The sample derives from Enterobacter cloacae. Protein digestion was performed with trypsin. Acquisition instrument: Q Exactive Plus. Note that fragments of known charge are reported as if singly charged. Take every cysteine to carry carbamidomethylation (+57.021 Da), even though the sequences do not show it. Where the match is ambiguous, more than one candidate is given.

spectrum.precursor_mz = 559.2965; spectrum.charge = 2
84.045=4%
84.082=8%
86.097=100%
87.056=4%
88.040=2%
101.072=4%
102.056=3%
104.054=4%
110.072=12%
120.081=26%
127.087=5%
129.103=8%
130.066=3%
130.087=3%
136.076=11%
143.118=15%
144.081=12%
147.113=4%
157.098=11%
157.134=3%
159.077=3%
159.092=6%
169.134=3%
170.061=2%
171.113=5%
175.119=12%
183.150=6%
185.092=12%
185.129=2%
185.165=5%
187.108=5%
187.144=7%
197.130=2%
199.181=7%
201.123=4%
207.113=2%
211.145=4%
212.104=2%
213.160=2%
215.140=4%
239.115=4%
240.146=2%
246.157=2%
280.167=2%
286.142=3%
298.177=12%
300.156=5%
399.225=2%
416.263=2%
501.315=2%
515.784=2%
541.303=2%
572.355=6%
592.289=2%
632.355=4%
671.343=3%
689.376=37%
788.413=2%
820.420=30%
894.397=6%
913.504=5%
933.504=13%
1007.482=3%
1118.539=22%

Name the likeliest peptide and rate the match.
{"SPLMGMVNIR": "firm"}

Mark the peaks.
immonium L/I 86.097, immonium N 87.056, immonium M 104.054, a2 157.098, y1 175.119, internal-PL-28 183.150, b2 185.092, internal-PL 211.145, b3-18 280.167, b3 298.177, y4 501.315, y9(2+) 515.784, y5 632.355, y6 689.376, y7 820.420, y8 933.504

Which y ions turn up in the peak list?
y1, y4, y5, y6, y7, y8 and y9.

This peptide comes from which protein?
Chemotaxis protein (N5E88_11625, A0AA42QXW5), residues 63 to 72; the same sequence is also encoded elsewhere (other genes: 9).

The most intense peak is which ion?
Identity of m/z 86.097: immonium L/I - the immonium ion of leucine or isoleucine.

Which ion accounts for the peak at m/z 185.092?
The m/z 185.092 peak is b2, meaning the first 2 residues (SP), charge 1+.